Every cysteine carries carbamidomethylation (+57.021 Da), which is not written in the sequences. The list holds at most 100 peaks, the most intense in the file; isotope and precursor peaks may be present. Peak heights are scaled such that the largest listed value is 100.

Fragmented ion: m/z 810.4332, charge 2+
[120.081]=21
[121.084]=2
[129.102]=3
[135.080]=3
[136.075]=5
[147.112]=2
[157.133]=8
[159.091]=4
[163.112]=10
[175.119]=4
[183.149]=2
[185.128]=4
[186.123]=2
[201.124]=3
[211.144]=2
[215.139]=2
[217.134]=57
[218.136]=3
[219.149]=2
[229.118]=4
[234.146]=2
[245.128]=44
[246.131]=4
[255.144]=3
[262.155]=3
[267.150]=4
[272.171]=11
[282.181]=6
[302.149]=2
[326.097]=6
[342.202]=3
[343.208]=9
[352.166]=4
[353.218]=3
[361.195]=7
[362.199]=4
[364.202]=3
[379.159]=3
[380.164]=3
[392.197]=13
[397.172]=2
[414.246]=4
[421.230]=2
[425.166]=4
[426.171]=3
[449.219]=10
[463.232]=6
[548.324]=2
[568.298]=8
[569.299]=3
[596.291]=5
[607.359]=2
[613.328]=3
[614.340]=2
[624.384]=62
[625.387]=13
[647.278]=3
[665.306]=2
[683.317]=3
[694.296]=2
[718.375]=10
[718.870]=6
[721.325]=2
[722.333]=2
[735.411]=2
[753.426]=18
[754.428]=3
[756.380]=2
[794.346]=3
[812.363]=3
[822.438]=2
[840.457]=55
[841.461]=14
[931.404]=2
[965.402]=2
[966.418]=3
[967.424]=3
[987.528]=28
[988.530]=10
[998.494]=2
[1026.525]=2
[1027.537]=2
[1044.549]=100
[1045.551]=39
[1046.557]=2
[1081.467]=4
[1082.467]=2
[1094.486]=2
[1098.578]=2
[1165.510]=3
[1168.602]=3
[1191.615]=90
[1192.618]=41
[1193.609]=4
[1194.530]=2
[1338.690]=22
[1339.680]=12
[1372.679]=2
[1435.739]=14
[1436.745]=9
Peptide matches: {"ALPFFGFSEPLAAPR": "99%"}
Chemical formula: C79H114N18O19
Mass error: +0.7 ppm
Share of listed intensity explained: 80%
Backbone bonds with an ion: 12 of 14
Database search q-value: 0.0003
Protein match: Ubiquitin-like modifier-activating enzyme 1 (UBA1, P22314)
Residues: 930-944
Specificity: one end was not made by the enzyme
Stretches of unproven order: A1-L2, P10-L11
Peak identities: 120.081 -> imm(F), 121.084 -> imm(F) M+1, 157.133 -> a2, 175.119 -> y1, 183.149 -> internal LP-CO, 185.128 -> b2, 211.144 -> internal LP, 217.134 -> internal PF-CO, 218.136 -> internal PF-CO M+1, 245.128 -> internal PF, 246.131 -> internal PF M+1, 255.144 -> y2-NH3, 272.171 -> y2, 282.181 -> b3, 343.208 -> y3, 352.166 -> internal FFG, 353.218 -> internal PLAA, 392.197 -> internal PFF, 414.246 -> y4, 449.219 -> internal PFFG, 596.291 -> internal PFFGF, 607.359 -> y6-NH3, 624.384 -> y6, 625.387 -> y6 M+1, 683.317 -> internal PFFGFS, 718.375 -> y13(2+), 718.870 -> y13(2+) M+1, 735.411 -> y7-H2O, 753.426 -> y7, 754.428 -> y7 M+1, 840.457 -> y8, 841.461 -> y8 M+1, 987.528 -> y9, 988.530 -> y9 M+1, 1044.549 -> y10, 1045.551 -> y10 M+1, 1046.557 -> y10 M+2, 1191.615 -> y11, 1192.618 -> y11 M+1, 1338.690 -> y12, 1435.739 -> y13, 1436.745 -> y13 M+1

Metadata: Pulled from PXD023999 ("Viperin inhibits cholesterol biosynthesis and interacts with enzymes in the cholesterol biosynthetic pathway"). Origin (species): Homo sapiens. The sample: strain: HEK293T; material: cells; genotype: 3x-FLAG empty vector; treatment: anti-FLAG pull-down; extract: anti-FLAG immunoprecipitation. Proteolytic enzyme: trypsin. MS/MS on Orbitrap Fusion, fragmentation by HCD.